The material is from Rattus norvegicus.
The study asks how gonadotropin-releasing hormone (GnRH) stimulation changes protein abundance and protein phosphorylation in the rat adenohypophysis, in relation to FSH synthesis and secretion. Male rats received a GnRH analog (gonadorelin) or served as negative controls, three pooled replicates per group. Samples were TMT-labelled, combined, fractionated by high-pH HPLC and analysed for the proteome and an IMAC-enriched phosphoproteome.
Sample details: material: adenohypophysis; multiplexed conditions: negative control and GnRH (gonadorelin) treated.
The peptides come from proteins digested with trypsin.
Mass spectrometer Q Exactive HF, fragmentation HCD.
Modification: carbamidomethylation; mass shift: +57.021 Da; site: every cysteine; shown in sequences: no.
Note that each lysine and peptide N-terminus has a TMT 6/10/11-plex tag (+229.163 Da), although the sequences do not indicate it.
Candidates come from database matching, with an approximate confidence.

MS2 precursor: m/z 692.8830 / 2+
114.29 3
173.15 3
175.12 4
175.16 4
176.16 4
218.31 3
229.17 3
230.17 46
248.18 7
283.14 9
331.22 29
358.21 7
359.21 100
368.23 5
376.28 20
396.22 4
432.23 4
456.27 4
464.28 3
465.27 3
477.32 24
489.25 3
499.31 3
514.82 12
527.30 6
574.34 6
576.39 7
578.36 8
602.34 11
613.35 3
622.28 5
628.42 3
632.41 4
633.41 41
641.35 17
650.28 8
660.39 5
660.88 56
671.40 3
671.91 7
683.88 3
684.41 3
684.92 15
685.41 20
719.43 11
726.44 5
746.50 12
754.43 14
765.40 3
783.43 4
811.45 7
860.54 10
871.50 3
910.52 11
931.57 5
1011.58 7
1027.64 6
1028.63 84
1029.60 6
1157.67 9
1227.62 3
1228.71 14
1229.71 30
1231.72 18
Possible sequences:
1. SDGIPM(+15.99)YK, probability 90%
Modifications: oxidation on M6; Molecular formula: C56[13C]8H103N11[15N]2O18S; Precursor mass error: +2.9 ppm; Matched intensity: 21%; Cleavages seen: 4 of 7; Residues whose order the peaks leave open: S1-D2, P5-Y7
Fragment ions: {"prec-64^2+": 660.88, "tag ion": 230.17, "y1": 376.28, "y4-64": 719.43, "b4": 602.34, "a4": 574.34, "b2": 432.23, "y4": 783.43, "prec-18^2+": 683.88, "b3": 489.25}